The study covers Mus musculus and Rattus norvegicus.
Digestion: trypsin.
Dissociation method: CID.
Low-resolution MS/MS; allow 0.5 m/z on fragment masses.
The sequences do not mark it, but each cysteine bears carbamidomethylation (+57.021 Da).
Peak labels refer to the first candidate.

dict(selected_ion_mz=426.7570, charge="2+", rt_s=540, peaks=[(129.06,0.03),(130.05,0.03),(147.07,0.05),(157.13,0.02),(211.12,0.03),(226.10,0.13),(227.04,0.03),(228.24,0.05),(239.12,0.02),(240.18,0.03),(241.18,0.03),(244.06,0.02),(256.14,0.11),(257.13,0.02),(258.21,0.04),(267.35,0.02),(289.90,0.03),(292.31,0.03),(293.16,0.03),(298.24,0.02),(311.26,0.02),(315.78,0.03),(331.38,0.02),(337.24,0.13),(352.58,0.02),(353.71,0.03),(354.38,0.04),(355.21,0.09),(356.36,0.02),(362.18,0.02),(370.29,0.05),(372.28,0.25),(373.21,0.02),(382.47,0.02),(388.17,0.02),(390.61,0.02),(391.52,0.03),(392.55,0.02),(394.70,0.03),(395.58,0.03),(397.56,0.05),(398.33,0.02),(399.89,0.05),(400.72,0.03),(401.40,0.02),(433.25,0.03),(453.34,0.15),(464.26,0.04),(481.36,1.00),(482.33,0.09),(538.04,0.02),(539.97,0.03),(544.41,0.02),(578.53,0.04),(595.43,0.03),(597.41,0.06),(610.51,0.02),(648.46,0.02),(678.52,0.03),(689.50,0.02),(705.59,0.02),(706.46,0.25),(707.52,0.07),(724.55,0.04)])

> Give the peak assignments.
147.07 is y1 | 228.24 is a2 | 239.12 is b2-17 | 256.14 is b2 | 258.21 is y2-17 | 355.21 is y3-17 | 356.36 is y3-17 iso1 | 372.28 is y3 | 373.21 is y3 iso1 | 453.34 is a4 | 464.26 is b4-17 | 481.36 is b4 | 482.33 is b4 iso1 | 578.53 is b5 | 597.41 is y5 | 689.50 is b6-17 | 706.46 is b6 | 707.52 is b6 iso1

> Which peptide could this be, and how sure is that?
RVPQPQK
Probability: 95%

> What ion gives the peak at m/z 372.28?
m/z 372.28 is labelled y3, which refers to the last 3 residues (PQK), charge 1+.

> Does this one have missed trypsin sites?
Yes; the enzyme missed 1, after R1.